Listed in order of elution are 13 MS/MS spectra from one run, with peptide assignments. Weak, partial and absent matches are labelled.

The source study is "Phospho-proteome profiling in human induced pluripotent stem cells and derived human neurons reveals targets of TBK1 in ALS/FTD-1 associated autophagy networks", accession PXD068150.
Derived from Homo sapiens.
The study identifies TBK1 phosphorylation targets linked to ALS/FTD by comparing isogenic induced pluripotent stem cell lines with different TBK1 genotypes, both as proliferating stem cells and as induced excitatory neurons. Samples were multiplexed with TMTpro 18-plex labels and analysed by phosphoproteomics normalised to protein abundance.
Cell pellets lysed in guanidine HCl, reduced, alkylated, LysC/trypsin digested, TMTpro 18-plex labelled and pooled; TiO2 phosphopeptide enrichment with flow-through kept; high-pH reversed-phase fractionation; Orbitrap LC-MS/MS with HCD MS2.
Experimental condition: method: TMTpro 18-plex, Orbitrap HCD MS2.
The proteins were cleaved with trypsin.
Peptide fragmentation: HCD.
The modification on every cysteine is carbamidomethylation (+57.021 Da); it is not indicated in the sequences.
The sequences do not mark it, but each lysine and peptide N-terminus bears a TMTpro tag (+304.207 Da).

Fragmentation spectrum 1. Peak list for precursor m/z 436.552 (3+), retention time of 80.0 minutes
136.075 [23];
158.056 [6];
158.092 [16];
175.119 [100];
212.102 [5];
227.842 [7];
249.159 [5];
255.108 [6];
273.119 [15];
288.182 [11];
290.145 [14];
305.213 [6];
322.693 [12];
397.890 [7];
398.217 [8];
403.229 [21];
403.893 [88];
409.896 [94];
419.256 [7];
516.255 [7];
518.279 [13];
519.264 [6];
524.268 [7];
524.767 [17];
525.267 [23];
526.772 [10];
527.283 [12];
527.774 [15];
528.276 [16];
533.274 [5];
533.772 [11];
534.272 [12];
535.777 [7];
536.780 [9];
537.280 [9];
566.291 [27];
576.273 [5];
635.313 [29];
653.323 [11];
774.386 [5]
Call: NRS[Phospho]YIDR
Probability: 99%
PTMs: phosphorylation on S3
Neutral mass: 1306.634 Da
Peak labels:
136.075 [23] = Imm-Y;
158.056 [6] = ?;
158.092 [16] = y_1-NH3;
175.119 [100] = y_1;
212.102 [5] = ?;
227.842 [7] = ?;
249.159 [5] = ?;
255.108 [6] = ?;
273.119 [15] = y_2-NH3;
288.182 [11] = b_2 2+;
290.145 [14] = y_2;
305.213 [6] = whole tag;
322.693 [12] = b_3-H3PO4 2+;
397.890 [7] = ?;
398.217 [8] = ?;
403.229 [21] = y_3;
403.893 [88] = precursor-H3PO4 3+;
409.896 [94] = ?;
419.256 [7] = b_1;
516.255 [7] = ?;
518.279 [13] = b_6-H3PO4 2+;
519.264 [6] = ?;
524.268 [7] = ?;
524.767 [17] = ?;
525.267 [23] = ?;
526.772 [10] = ?;
527.283 [12] = ?;
527.774 [15] = ?;
528.276 [16] = ?;
533.274 [5] = ?;
533.772 [11] = ?;
534.272 [12] = ?;
535.777 [7] = ?;
536.780 [9] = ?;
537.280 [9] = ?;
566.291 [27] = y_4;
576.273 [5] = ?;
635.313 [29] = y_5-H3PO4;
653.323 [11] = ?;
774.386 [5] = ?

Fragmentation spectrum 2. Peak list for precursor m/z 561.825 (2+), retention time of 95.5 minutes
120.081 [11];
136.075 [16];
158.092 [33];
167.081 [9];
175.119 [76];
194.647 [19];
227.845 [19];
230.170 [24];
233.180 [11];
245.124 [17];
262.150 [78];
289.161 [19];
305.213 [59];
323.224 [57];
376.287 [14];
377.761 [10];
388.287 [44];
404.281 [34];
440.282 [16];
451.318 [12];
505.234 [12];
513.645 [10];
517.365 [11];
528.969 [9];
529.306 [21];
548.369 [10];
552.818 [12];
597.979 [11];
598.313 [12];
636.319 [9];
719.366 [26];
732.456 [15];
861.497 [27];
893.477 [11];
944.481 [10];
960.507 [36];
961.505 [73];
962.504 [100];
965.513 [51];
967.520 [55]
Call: VLTGGESR
Probability: 99%
PTMs: only the fixed ones
Neutral mass: 1121.635 Da
Peak labels:
120.081 [11] = ?;
136.075 [16] = ?;
158.092 [33] = y_1-NH3;
167.081 [9] = ?;
175.119 [76] = y_1;
194.647 [19] = ?;
227.845 [19] = ?;
230.170 [24] = ?;
233.180 [11] = ?;
245.124 [17] = y_2-NH3;
262.150 [78] = y_2;
289.161 [19] = ?;
305.213 [59] = whole tag;
323.224 [57] = ?;
376.287 [14] = a_1;
377.761 [10] = ?;
388.287 [44] = ?;
404.281 [34] = b_1;
440.282 [16] = ?;
451.318 [12] = ?;
505.234 [12] = y_5;
513.645 [10] = ?;
517.365 [11] = b_2;
528.969 [9] = ?;
529.306 [21] = ?;
548.369 [10] = ?;
552.818 [12] = precursor-H2O 2+;
597.979 [11] = ?;
598.313 [12] = ?;
636.319 [9] = ?;
719.366 [26] = y_7;
732.456 [15] = b_5;
861.497 [27] = b_6;
893.477 [11] = ?;
944.481 [10] = ?;
960.507 [36] = ?;
961.505 [73] = ?;
962.504 [100] = ?;
965.513 [51] = ?;
967.520 [55] = ?

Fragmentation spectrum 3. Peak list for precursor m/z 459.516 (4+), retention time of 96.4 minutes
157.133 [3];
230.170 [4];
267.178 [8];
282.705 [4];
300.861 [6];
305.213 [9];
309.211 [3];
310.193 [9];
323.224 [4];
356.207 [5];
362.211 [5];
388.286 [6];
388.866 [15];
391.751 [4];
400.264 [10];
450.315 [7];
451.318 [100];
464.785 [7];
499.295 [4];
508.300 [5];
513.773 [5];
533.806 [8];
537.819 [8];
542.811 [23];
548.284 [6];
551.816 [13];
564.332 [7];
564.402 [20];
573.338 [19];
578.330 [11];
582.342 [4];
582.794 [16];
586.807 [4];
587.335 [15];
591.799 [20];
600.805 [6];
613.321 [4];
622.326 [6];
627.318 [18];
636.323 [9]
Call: RRLS[Phospho]ESSALK
Probability: 99%
PTMs: phosphorylation on S4
Neutral mass: 1834.035 Da
Peak labels:
157.133 [3] = ?;
230.170 [4] = ?;
267.178 [8] = ?;
282.705 [4] = y_2 2+;
300.861 [6] = ?;
305.213 [9] = whole tag;
309.211 [3] = b_2 2+;
310.193 [9] = ?;
323.224 [4] = ?;
356.207 [5] = ?;
362.211 [5] = ?;
388.286 [6] = ?;
388.866 [15] = ?;
391.751 [4] = ?;
400.264 [10] = b_4-H3PO4 2+;
450.315 [7] = ?;
451.318 [100] = y_1;
464.785 [7] = b_5-H3PO4 2+;
499.295 [4] = ?;
508.300 [5] = b_6-H3PO4 2+;
513.773 [5] = b_5 2+;
533.806 [8] = ?;
537.819 [8] = ?;
542.811 [23] = ?;
548.284 [6] = b_6-H2O 2+;
551.816 [13] = b_7-H3PO4 2+;
564.332 [7] = ?;
564.402 [20] = y_2;
573.338 [19] = ?;
578.330 [11] = ?;
582.342 [4] = ?;
582.794 [16] = ?;
586.807 [4] = ?;
587.335 [15] = b_8-H3PO4 2+;
591.799 [20] = b_7-H2O 2+;
600.805 [6] = b_7 2+;
613.321 [4] = ?;
622.326 [6] = ?;
627.318 [18] = b_8-H2O 2+;
636.323 [9] = b_8 2+

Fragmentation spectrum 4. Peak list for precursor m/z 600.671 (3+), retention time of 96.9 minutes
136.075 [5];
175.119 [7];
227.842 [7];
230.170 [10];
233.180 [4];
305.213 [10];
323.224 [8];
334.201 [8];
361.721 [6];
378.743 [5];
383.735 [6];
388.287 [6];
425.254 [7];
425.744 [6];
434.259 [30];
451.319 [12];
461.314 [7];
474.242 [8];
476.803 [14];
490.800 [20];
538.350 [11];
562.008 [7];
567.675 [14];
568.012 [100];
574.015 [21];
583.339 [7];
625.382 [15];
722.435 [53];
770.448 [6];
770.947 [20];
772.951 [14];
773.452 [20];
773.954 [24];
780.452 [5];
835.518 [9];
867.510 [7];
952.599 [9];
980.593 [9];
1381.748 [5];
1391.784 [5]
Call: RHS[Phospho]VTLPSSK
Probability: 99%
PTMs: phosphorylation on S3
Neutral mass: 1798.991 Da
Peak labels:
136.075 [5] = ?;
175.119 [7] = ?;
227.842 [7] = ?;
230.170 [10] = ?;
233.180 [4] = ?;
305.213 [10] = whole tag;
323.224 [8] = ?;
334.201 [8] = b_3-H3PO4 2+;
361.721 [6] = y_4 2+;
378.743 [5] = ?;
383.735 [6] = b_4-H3PO4 2+;
388.287 [6] = ?;
425.254 [7] = ?;
425.744 [6] = ?;
434.259 [30] = b_5-H3PO4 2+;
451.319 [12] = y_1;
461.314 [7] = b_1;
474.242 [8] = b_5-H2O 2+;
476.803 [14] = ?;
490.800 [20] = b_6-H3PO4 2+;
538.350 [11] = y_2;
562.008 [7] = ?;
567.675 [14] = ?;
568.012 [100] = precursor-H3PO4 3+;
574.015 [21] = ?;
583.339 [7] = ?;
625.382 [15] = y_3;
722.435 [53] = y_4;
770.448 [6] = ?;
770.947 [20] = ?;
772.951 [14] = ?;
773.452 [20] = ?;
773.954 [24] = ?;
780.452 [5] = ?;
835.518 [9] = y_5;
867.510 [7] = b_5-H3PO4;
952.599 [9] = ?;
980.593 [9] = b_6-H3PO4;
1381.748 [5] = ?;
1391.784 [5] = ?

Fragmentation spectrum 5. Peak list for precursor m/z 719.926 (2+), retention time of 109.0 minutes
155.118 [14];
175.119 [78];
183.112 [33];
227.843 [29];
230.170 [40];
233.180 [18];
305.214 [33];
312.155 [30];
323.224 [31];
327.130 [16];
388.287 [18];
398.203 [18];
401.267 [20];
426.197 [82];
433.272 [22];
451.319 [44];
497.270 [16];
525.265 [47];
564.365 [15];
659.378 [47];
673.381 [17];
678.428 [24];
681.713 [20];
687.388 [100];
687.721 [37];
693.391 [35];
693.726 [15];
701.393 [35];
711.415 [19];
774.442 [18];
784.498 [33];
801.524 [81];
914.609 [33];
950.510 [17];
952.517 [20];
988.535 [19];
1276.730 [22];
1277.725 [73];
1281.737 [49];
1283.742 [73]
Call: QNLNVDK
Probability: 90%
PTMs: only the fixed ones
Neutral mass: 1437.837 Da
Peak labels:
155.118 [14] = ?;
175.119 [78] = ?;
183.112 [33] = ?;
227.843 [29] = ?;
230.170 [40] = ?;
233.180 [18] = ?;
305.214 [33] = whole tag;
312.155 [30] = ?;
323.224 [31] = ?;
327.130 [16] = ?;
388.287 [18] = ?;
398.203 [18] = ?;
401.267 [20] = ?;
426.197 [82] = ?;
433.272 [22] = b_1;
451.319 [44] = y_1;
497.270 [16] = ?;
525.265 [47] = ?;
564.365 [15] = ?;
659.378 [47] = ?;
673.381 [17] = ?;
678.428 [24] = ?;
681.713 [20] = ?;
687.388 [100] = ?;
687.721 [37] = ?;
693.391 [35] = ?;
693.726 [15] = ?;
701.393 [35] = ?;
711.415 [19] = precursor-NH3 2+;
774.442 [18] = b_4;
784.498 [33] = ?;
801.524 [81] = ?;
914.609 [33] = ?;
950.510 [17] = ?;
952.517 [20] = ?;
988.535 [19] = b_6;
1276.730 [22] = ?;
1277.725 [73] = ?;
1281.737 [49] = ?;
1283.742 [73] = ?

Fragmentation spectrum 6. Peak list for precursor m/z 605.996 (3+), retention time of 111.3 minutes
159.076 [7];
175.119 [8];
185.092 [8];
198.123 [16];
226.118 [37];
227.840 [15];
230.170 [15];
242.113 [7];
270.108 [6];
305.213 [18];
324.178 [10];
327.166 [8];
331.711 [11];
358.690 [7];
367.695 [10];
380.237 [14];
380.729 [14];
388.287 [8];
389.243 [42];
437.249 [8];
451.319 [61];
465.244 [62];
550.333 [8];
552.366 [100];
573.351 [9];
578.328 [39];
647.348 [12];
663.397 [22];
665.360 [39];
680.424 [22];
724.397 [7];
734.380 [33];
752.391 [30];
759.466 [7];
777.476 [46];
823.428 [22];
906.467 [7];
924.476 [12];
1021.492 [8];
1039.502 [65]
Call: CLSSATDPQTK
Probability: 99%
PTMs: only the fixed ones
Neutral mass: 1814.966 Da
Peak labels:
159.076 [7] = internal SA;
175.119 [8] = ?;
185.092 [8] = ?;
198.123 [16] = internal PQ-CO;
226.118 [37] = internal PQ;
227.840 [15] = ?;
230.170 [15] = ?;
242.113 [7] = ?;
270.108 [6] = ?;
305.213 [18] = whole tag;
324.178 [10] = ?;
327.166 [8] = internal PQT;
331.711 [11] = y_3-H2O 2+;
358.690 [7] = ?;
367.695 [10] = ?;
380.237 [14] = y_4-H2O 2+;
380.729 [14] = y_4-NH3 2+;
388.287 [8] = ?;
389.243 [42] = y_4 2+;
437.249 [8] = a_1;
451.319 [61] = y_1;
465.244 [62] = b_1;
550.333 [8] = a_2;
552.366 [100] = y_2;
573.351 [9] = ?;
578.328 [39] = b_2;
647.348 [12] = b_3-H2O;
663.397 [22] = y_3-NH3;
665.360 [39] = b_3;
680.424 [22] = y_3;
724.397 [7] = a_4;
734.380 [33] = b_4-H2O;
752.391 [30] = b_4;
759.466 [7] = y_4-H2O;
777.476 [46] = y_4;
823.428 [22] = b_5;
906.467 [7] = b_6-H2O;
924.476 [12] = b_6;
1021.492 [8] = b_7-H2O;
1039.502 [65] = b_7

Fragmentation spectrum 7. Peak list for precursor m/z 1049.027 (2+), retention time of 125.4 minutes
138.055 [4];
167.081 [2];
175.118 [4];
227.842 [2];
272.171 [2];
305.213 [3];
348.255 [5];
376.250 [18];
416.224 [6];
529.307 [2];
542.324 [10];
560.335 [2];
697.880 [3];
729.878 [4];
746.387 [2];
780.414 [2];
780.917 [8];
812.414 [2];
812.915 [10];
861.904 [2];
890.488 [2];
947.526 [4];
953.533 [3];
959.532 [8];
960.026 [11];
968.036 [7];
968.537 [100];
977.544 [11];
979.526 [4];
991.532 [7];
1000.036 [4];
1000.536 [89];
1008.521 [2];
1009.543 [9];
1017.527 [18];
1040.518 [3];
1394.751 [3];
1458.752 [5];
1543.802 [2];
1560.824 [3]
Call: APSPSGLM[Oxidation]S[Phospho]PSRLPGSR
Probability: 55%
Other possibilities: APSPSGLM[Oxidation]SPS[Phospho]RLPGSR (20%); APSPS[Phospho]GLM[Oxidation]SPSRLPGSR (10%); APS[Phospho]PSGLM[Oxidation]SPSRLPGSR (5%)
Neutral mass: 2096.039 Da
Peak labels (first sequence):
138.055 [4] = ?;
167.081 [2] = ?;
175.118 [4] = y_1;
227.842 [2] = ?;
272.171 [2] = ?;
305.213 [3] = whole tag;
348.255 [5] = a_1;
376.250 [18] = b_1;
416.224 [6] = y_4;
529.307 [2] = y_5;
542.324 [10] = b_3-H2O;
560.335 [2] = b_3;
697.880 [3] = ?;
729.878 [4] = ?;
746.387 [2] = ?;
780.414 [2] = ?;
780.917 [8] = ?;
812.414 [2] = y_16-H3PO4 2+;
812.915 [10] = ?;
861.904 [2] = ?;
890.488 [2] = ?;
947.526 [4] = ?;
953.533 [3] = ?;
959.532 [8] = ?;
960.026 [11] = ?;
968.036 [7] = ?;
968.537 [100] = ?;
977.544 [11] = ?;
979.526 [4] = ?;
991.532 [7] = ?;
1000.036 [4] = precursor-H3PO4 2+;
1000.536 [89] = ?;
1008.521 [2] = ?;
1009.543 [9] = ?;
1017.527 [18] = ?;
1040.518 [3] = precursor-NH3 2+;
1394.751 [3] = ?;
1458.752 [5] = ?;
1543.802 [2] = ?;
1560.824 [3] = ?

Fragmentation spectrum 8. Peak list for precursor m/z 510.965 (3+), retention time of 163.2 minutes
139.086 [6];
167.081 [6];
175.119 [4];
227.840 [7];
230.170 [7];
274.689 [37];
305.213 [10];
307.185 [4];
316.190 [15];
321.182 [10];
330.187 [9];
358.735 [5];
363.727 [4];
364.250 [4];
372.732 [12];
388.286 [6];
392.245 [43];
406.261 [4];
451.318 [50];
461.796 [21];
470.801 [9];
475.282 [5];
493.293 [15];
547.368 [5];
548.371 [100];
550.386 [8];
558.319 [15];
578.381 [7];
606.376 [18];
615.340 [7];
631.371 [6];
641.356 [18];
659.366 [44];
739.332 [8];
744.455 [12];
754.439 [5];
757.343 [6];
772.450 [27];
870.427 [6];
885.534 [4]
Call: SPS[Phospho]TLLPK
Probability: 85%
Other possibilities: SPST[Phospho]LLPK (10%)
PTMs: phosphorylation on S3
Neutral mass: 1529.873 Da
Peak labels (first sequence):
139.086 [6] = ?;
167.081 [6] = ?;
175.119 [4] = ?;
227.840 [7] = ?;
230.170 [7] = ?;
274.689 [37] = y_2 2+;
305.213 [10] = whole tag;
307.185 [4] = ?;
316.190 [15] = ?;
321.182 [10] = ?;
330.187 [9] = ?;
358.735 [5] = ?;
363.727 [4] = ?;
364.250 [4] = a_1;
372.732 [12] = ?;
388.286 [6] = ?;
392.245 [43] = b_1;
406.261 [4] = ?;
451.318 [50] = y_1;
461.796 [21] = ?;
470.801 [9] = ?;
475.282 [5] = ?;
493.293 [15] = ?;
547.368 [5] = ?;
548.371 [100] = y_2;
550.386 [8] = ?;
558.319 [15] = b_3-H3PO4;
578.381 [7] = ?;
606.376 [18] = ?;
615.340 [7] = ?;
631.371 [6] = ?;
641.356 [18] = ?;
659.366 [44] = b_4-H3PO4;
739.332 [8] = b_4-H2O;
744.455 [12] = ?;
754.439 [5] = ?;
757.343 [6] = b_4;
772.450 [27] = b_5-H3PO4;
870.427 [6] = b_5;
885.534 [4] = b_6-H3PO4

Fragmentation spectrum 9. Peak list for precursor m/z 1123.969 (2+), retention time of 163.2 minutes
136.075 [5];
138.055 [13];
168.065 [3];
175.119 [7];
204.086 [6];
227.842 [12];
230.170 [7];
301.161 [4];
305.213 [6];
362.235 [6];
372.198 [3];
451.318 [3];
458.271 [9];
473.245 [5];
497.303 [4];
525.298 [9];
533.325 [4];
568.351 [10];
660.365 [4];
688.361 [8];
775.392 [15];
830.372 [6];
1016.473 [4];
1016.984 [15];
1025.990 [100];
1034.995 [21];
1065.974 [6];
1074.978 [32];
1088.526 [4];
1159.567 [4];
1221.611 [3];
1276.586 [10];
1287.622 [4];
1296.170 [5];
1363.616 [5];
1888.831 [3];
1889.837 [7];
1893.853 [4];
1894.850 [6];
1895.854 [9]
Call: GYYSPYSVSGSGS[Phospho]TAGS[Phospho]R
Probability: 35%
Other possibilities: GYYSPYSVSGS[Phospho]GSTAGS[Phospho]R (30%); GYYSPYSVS[Phospho]GSGSTAGS[Phospho]R (25%)
Neutral mass: 2245.923 Da
Peak labels (first sequence):
136.075 [5] = Imm-Y;
138.055 [13] = ?;
168.065 [3] = ?;
175.119 [7] = y_1;
204.086 [6] = ?;
227.842 [12] = ?;
230.170 [7] = ?;
301.161 [4] = y_3-H3PO4;
305.213 [6] = whole tag;
362.235 [6] = b_1;
372.198 [3] = y_4-H3PO4;
451.318 [3] = ?;
458.271 [9] = ?;
473.245 [5] = y_5-H3PO4;
497.303 [4] = a_2;
525.298 [9] = b_2;
533.325 [4] = ?;
568.351 [10] = ?;
660.365 [4] = a_3;
688.361 [8] = b_3;
775.392 [15] = b_4;
830.372 [6] = ?;
1016.473 [4] = ?;
1016.984 [15] = ?;
1025.990 [100] = ?;
1034.995 [21] = ?;
1065.974 [6] = ?;
1074.978 [32] = precursor-H3PO4 2+;
1088.526 [4] = ?;
1159.567 [4] = ?;
1221.611 [3] = b_8;
1276.586 [10] = ?;
1287.622 [4] = ?;
1296.170 [5] = ?;
1363.616 [5] = ?;
1888.831 [3] = ?;
1889.837 [7] = ?;
1893.853 [4] = ?;
1894.850 [6] = ?;
1895.854 [9] = ?

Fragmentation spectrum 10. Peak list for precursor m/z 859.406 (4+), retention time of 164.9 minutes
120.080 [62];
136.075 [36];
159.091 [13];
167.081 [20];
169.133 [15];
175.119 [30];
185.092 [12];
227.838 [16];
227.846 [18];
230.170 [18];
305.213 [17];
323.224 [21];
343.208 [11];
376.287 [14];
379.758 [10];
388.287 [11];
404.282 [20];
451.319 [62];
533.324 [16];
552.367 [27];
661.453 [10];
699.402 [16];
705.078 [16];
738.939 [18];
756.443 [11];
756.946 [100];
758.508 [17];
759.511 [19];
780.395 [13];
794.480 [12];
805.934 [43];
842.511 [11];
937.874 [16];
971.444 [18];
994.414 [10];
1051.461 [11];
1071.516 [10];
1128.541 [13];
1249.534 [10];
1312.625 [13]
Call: VECYDYDNDGSHDLIGTFQTTM[Oxidation]TK
Probability: 90%
PTMs: oxidation on M22
Neutral mass: 3433.595 Da
Peak labels:
120.080 [62] = Imm-F;
136.075 [36] = Imm-Y;
159.091 [13] = ?;
167.081 [20] = ?;
169.133 [15] = ?;
175.119 [30] = ?;
185.092 [12] = ?;
227.838 [16] = ?;
227.846 [18] = ?;
230.170 [18] = ?;
305.213 [17] = whole tag;
323.224 [21] = ?;
343.208 [11] = ?;
376.287 [14] = a_1;
379.758 [10] = ?;
388.287 [11] = ?;
404.282 [20] = b_1;
451.319 [62] = y_1;
533.324 [16] = b_2;
552.367 [27] = y_2;
661.453 [10] = ?;
699.402 [16] = y_3;
705.078 [16] = ?;
738.939 [18] = ?;
756.443 [11] = ?;
756.946 [100] = ?;
758.508 [17] = ?;
759.511 [19] = ?;
780.395 [13] = ?;
794.480 [12] = ?;
805.934 [43] = ?;
842.511 [11] = ?;
937.874 [16] = b_13 2+;
971.444 [18] = b_5;
994.414 [10] = b_14 2+;
1051.461 [11] = ?;
1071.516 [10] = ?;
1128.541 [13] = ?;
1249.534 [10] = b_7;
1312.625 [13] = ?

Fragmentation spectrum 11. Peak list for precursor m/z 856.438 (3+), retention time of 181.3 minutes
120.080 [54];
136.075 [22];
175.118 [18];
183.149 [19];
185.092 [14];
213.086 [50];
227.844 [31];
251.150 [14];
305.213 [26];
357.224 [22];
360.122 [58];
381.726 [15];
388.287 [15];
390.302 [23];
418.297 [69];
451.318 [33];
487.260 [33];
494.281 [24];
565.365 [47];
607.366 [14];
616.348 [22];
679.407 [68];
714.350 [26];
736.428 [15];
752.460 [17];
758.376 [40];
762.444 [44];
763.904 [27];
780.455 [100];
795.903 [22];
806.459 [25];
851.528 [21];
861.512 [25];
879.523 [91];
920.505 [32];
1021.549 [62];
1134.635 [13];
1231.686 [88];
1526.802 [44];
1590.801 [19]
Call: IFNTVPDM[Oxidation]PLTNAQLHLS[Phospho]R
Probability: 99%
PTMs: oxidation on M8 and phosphorylation on S18
Neutral mass: 2566.292 Da
Peak labels:
120.080 [54] = Imm-F;
136.075 [22] = ?;
175.118 [18] = y_1;
183.149 [19] = ?;
185.092 [14] = internal PD-CO;
213.086 [50] = internal PD;
227.844 [31] = ?;
251.150 [14] = internal LH;
305.213 [26] = whole tag;
357.224 [22] = y_3-H3PO4;
360.122 [58] = internal PDM[Oxidation];
381.726 [15] = ?;
388.287 [15] = ?;
390.302 [23] = a_1;
418.297 [69] = b_1;
451.318 [33] = ?;
487.260 [33] = ?;
494.281 [24] = y_4-H3PO4;
565.365 [47] = b_2;
607.366 [14] = y_5-H3PO4;
616.348 [22] = y_11-H3PO4 2+;
679.407 [68] = b_3;
714.350 [26] = ?;
736.428 [15] = ?;
752.460 [17] = a_4;
758.376 [40] = ?;
762.444 [44] = b_4-H2O;
763.904 [27] = ?;
780.455 [100] = b_4;
795.903 [22] = y_14-H3PO4 2+;
806.459 [25] = y_7-H3PO4;
851.528 [21] = a_5;
861.512 [25] = b_5-H2O;
879.523 [91] = b_5;
920.505 [32] = y_8-H3PO4;
1021.549 [62] = y_9-H3PO4;
1134.635 [13] = y_10-H3PO4;
1231.686 [88] = y_11-H3PO4;
1526.802 [44] = ?;
1590.801 [19] = y_14-H3PO4

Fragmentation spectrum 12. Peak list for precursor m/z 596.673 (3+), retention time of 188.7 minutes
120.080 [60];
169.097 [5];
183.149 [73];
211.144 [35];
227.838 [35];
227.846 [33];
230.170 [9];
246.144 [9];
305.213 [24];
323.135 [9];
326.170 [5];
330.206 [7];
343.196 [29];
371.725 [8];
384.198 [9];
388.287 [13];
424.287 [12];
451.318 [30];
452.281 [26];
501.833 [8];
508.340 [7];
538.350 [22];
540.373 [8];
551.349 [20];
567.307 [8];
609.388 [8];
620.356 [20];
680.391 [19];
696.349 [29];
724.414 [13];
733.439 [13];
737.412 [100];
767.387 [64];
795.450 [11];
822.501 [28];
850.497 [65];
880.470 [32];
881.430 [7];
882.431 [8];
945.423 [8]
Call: DFEALLADASK
Probability: 98%
PTMs: only the fixed ones
Neutral mass: 1786.997 Da
Peak labels:
120.080 [60] = Imm-F;
169.097 [5] = ?;
183.149 [73] = ?;
211.144 [35] = ?;
227.838 [35] = ?;
227.846 [33] = ?;
230.170 [9] = ?;
246.144 [9] = ?;
305.213 [24] = whole tag;
323.135 [9] = ?;
326.170 [5] = ?;
330.206 [7] = ?;
343.196 [29] = ?;
371.725 [8] = ?;
384.198 [9] = ?;
388.287 [13] = ?;
424.287 [12] = ?;
451.318 [30] = y_1;
452.281 [26] = ?;
501.833 [8] = ?;
508.340 [7] = ?;
538.350 [22] = y_2;
540.373 [8] = ?;
551.349 [20] = ?;
567.307 [8] = b_2;
609.388 [8] = y_3;
620.356 [20] = ?;
680.391 [19] = ?;
696.349 [29] = b_3;
724.414 [13] = y_4;
733.439 [13] = ?;
737.412 [100] = ?;
767.387 [64] = b_4;
795.450 [11] = y_5;
822.501 [28] = ?;
850.497 [65] = ?;
880.470 [32] = b_5;
881.430 [7] = ?;
882.431 [8] = ?;
945.423 [8] = ?

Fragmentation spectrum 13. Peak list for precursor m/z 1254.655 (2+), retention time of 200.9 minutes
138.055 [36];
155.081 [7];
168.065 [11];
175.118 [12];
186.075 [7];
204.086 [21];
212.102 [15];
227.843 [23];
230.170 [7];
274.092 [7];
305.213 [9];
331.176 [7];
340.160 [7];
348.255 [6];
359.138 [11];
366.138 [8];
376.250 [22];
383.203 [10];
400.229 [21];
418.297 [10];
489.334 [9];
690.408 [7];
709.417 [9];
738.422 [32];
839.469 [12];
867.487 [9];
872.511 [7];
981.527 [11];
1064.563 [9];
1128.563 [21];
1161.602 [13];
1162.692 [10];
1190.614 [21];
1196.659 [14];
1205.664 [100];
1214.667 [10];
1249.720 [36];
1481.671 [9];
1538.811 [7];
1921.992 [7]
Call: ALGGSLS[Phospho]SSDSPLLTPLQPGAR
Probability: 80%
Neutral mass: 2507.295 Da
Peak labels:
138.055 [36] = ?;
155.081 [7] = internal PG;
168.065 [11] = ?;
175.118 [12] = y_1;
186.075 [7] = ?;
204.086 [21] = ?;
212.102 [15] = ?;
227.843 [23] = ?;
230.170 [7] = ?;
274.092 [7] = ?;
305.213 [9] = whole tag;
331.176 [7] = ?;
340.160 [7] = ?;
348.255 [6] = a_1;
359.138 [11] = ?;
366.138 [8] = ?;
376.250 [22] = b_1;
383.203 [10] = y_4-NH3;
400.229 [21] = y_4;
418.297 [10] = ?;
489.334 [9] = b_2;
690.408 [7] = b_5;
709.417 [9] = ?;
738.422 [32] = y_7;
839.469 [12] = y_8;
867.487 [9] = ?;
872.511 [7] = b_7-H3PO4;
981.527 [11] = ?;
1064.563 [9] = ?;
1128.563 [21] = ?;
1161.602 [13] = b_10-H3PO4;
1162.692 [10] = y_11;
1190.614 [21] = ?;
1196.659 [14] = ?;
1205.664 [100] = precursor-H3PO4 2+;
1214.667 [10] = ?;
1249.720 [36] = y_12;
1481.671 [9] = ?;
1538.811 [7] = y_15;
1921.992 [7] = y_20-H3PO4